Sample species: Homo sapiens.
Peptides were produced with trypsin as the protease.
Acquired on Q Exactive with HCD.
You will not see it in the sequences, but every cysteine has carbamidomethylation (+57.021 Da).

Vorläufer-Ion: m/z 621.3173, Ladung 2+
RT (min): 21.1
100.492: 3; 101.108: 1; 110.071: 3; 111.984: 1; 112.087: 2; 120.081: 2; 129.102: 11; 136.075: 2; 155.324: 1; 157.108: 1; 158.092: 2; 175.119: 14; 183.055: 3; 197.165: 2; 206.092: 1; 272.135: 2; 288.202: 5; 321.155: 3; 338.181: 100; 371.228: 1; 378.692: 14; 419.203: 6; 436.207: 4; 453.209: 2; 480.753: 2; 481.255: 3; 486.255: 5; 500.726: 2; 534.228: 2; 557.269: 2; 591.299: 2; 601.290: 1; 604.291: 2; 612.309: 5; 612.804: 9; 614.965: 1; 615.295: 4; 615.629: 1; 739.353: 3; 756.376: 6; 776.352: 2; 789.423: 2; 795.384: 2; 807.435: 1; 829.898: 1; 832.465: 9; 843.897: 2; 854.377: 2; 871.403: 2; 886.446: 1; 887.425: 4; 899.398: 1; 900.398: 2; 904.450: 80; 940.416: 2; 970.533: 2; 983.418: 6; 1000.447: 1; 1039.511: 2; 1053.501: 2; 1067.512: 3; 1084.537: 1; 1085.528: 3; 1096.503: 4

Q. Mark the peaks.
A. 175.119 = y1, 338.181 = y2, 453.209 = y3, 756.376 = y5, 378.692 = y5 2+, 871.403 = y6, 436.207 = y6 2+, 1000.447 = y7, 500.726 = y7 2+, 557.269 = y8 2+, 371.228 = b3, 486.255 = b4, 789.423 = b6, 904.450 = b7, 1067.512 = b8, 157.108 = y1-H2O, 158.092 = y1-NH3, 321.155 = y2-NH3, 591.299 = y4-H2O, 739.353 = y5-NH3, 854.377 = y6-NH3, 983.418 = y7-NH3, 1096.503 = y8-NH3, 886.446 = b7-H2O, 887.425 = b7-NH3, 101.108 = a1, 1039.511 = a8, 612.309 = precursor-H2O 2+, 612.804 = precursor-NH3 2+, 272.135 = int RD, 419.203 = int DFR, 534.228 = int DFRD, 112.087 = Imm-R-NH3, 120.081 = Imm-F, 136.075 = Imm-Y

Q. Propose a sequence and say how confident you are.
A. KLEDFRDYR (0.99)